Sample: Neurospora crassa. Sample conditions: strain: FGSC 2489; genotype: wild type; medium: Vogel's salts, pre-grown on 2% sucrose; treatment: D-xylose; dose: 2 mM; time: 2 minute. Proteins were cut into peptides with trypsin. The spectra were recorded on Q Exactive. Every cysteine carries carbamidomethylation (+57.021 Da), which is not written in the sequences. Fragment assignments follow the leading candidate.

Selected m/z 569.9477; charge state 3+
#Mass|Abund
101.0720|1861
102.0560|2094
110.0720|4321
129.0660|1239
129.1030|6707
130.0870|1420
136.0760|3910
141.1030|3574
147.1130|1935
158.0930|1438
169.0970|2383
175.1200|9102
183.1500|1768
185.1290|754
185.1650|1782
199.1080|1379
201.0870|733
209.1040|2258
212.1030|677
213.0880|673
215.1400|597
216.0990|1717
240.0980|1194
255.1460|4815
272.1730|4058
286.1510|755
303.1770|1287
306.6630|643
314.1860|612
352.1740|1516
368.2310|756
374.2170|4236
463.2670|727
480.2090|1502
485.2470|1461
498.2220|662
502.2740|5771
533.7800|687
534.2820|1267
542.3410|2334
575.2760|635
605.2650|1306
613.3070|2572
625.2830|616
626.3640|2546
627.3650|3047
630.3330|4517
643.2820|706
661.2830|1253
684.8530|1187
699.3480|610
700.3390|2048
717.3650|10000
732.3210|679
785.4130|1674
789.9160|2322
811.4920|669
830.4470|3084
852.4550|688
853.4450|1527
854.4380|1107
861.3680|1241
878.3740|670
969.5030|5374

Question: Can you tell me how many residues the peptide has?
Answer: The peptide is 14 residues long.

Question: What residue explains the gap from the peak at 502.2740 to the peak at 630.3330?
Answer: gap=128.0590; residue=glutamine (Q); residue mass=128.0586

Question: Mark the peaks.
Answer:
101.0720 a1
102.0560 imm. E
136.0760 imm. Y
158.0930 y1-NH3
175.1200 y1
201.0870 int AE
216.0990 int SQ
240.0980 b2-H2O
286.1510 y2-NH3
303.1770 y2
374.2170 y3
485.2470 y4-NH3
498.2220 b4-NH3
502.2740 y4
613.3070 y5-NH3
630.3330 y5
661.2830 b5-NH3
699.3480 y6-H2O
700.3390 y6-NH3
717.3650 y6
732.3210 b6-NH3
830.4470 y7
861.3680 b7-NH3
878.3740 b7

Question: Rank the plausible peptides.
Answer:
* QEKEYAELSQQAQR	near certain, 99%

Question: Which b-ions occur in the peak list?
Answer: b7.

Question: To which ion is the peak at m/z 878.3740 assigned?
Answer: The m/z 878.3740 peak is b7, meaning the first 7 residues (QEKEYAE), charge 1+.

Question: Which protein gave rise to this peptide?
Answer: Mitochondrial import receptor subunit tom20 (tom20, P35848), residues 51 to 64.